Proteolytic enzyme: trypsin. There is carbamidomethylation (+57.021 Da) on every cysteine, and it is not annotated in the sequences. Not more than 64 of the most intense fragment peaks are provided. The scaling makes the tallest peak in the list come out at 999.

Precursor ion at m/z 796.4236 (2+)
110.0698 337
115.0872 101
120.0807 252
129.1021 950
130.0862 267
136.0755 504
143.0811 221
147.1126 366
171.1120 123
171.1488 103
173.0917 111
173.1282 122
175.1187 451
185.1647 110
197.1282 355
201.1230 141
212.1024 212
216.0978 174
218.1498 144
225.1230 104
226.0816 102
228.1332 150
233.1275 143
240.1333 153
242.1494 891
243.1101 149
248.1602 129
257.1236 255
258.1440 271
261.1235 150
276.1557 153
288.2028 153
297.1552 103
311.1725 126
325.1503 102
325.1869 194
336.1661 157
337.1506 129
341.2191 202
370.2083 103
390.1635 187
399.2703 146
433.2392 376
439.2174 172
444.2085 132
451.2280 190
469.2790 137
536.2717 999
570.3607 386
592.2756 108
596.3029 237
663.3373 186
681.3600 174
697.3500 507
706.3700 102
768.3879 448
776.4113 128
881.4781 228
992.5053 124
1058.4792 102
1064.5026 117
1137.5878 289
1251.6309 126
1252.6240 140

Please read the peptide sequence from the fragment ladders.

The precursor ion (m/z 796.4236, charge 2+) has a neutral mass of 1590.833 Da.

y series (read from the C-terminus; start 19.018, water plus a proton):
y1 147.1126: +128.0948 = K
y2 218.1498: +71.0372 = A
y4 433.2392: +215.0894 = tentatively N + T, or Q + S, order unknown
y5 596.3029: +163.0637 = Y
y6 697.3500: +101.0471 = T
y7 768.3879: +71.0379 = A
y8 881.4781: +113.0902 = L/I
y(n) 1137.5878: +256.1097 = maybe Q + Q
y(n) 1251.6309: +114.0431 = N
Gap between the last y ion and the whole peptide (MH+): 340.21 = a gap that this step does not resolve

With a proton (1.007) as the starting point, the b ladder from the N-terminus reads:
b2 143.0811: +142.0738 = maybe A + A
b3 242.1494: +99.0683 = V
b4 341.2191: +99.0697 = V

These singly charged ions give only part of the sequence: <142.0738>VVN<256.1097>LATY<215.0894>AK. Mass does not tell L from I, so L stands for either.

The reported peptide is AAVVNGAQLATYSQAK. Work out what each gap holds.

The gap of 142.0738 is AA, calculated 142.074.
The gap of 256.1097 is GAQ, calculated 256.117.
The gap of 215.0894 is SQ, calculated 215.091.
Total: 1590.837 Da calculated, 1590.833 Da from the precursor.

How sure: 0.99
Annotated peaks: y1 147.11; y2 218.15; y4 433.24; y5 596.30; y6 697.35; y7 768.39; y8 881.48; y11 1137.59; y12 1251.63; b2 143.08; b3 242.15; b4 341.22; y1-H2O 129.10; y1-NH3 130.09; y2-NH3 201.12; y9-NH3 992.51; a2 115.09; int. NGA 243.11; int. GAQ 257.12; int. VVNG 370.21; Y immonium 136.08; y12 isotope 1252.62